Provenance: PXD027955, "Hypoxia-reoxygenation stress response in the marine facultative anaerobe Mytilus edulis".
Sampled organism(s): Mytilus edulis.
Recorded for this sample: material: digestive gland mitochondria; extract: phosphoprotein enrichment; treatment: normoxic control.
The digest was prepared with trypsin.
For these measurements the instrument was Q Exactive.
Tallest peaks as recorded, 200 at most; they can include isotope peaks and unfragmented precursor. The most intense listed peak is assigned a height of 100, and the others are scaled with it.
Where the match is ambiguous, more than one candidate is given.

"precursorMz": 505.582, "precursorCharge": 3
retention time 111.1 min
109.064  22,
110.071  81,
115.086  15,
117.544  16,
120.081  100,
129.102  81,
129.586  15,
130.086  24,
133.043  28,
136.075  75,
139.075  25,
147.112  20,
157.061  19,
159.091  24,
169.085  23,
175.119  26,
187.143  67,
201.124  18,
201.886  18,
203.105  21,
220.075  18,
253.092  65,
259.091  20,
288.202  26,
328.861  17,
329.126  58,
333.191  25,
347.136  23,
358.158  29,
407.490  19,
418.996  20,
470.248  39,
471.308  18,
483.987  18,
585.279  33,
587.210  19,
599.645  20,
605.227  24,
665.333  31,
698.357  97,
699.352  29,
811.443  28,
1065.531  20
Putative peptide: C[+57.0215]SVEEVILDHWK
Confidence: 0.99
Other contenders: none
Modified residues: carbamidomethylation on C1
Theoretical neutral mass: 1513.7235 Da
Explained intensity: 46%
Backbone bonds with an ion: 8 of 11
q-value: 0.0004
Precursor neutral mass: 1513.724 Da
Fragment matches:
ion	m/z
imm(H)	110.07
y1-H2O	129.10
y1-NH3	130.09
a1	133.04
y1	147.11
imm(W)	159.09
a2	220.08
b3-H2O	329.13
y2	333.19
b3	347.14
internal-VEE	358.16
y3	470.25
y4	585.28
b5-H2O	587.21
b5	605.23
y5	698.36
y6	811.44